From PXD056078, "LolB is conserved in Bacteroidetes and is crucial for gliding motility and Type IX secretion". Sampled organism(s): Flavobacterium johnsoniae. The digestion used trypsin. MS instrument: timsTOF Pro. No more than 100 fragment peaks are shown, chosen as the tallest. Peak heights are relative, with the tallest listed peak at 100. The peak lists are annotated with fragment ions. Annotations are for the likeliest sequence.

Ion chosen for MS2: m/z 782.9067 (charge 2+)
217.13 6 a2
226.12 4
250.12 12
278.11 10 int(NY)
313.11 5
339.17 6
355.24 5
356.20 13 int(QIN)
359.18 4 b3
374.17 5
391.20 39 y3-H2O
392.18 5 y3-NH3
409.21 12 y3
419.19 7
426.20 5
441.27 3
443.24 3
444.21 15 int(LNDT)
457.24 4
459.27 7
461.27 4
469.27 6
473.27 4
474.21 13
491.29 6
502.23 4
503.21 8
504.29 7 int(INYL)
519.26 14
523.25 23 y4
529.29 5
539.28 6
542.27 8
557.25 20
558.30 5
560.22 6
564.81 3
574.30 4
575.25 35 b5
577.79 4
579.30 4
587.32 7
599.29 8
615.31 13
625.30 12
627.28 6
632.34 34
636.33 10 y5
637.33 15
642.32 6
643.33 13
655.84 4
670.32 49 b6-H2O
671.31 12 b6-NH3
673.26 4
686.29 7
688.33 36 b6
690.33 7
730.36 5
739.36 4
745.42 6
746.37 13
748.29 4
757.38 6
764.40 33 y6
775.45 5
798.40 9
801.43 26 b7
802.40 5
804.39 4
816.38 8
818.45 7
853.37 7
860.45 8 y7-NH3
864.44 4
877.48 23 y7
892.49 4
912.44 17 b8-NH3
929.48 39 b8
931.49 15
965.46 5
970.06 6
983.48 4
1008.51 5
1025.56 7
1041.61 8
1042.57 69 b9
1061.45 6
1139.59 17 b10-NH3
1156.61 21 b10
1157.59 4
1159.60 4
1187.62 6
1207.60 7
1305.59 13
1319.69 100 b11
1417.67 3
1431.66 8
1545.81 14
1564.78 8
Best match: MLNDTIIQINYLN [0.99]
Modifications: none; Formula: C69H113N17O22S; Calculated monoisotopic mass: 1563.7967 Da; Mass error: +1.4 ppm; Share of listed intensity explained: 54%; Bonds covered: 8 of 12; Precursor neutral mass: 1563.799 Da; Residues the ladder does not order: M1-N3, D4-T5, L12-N13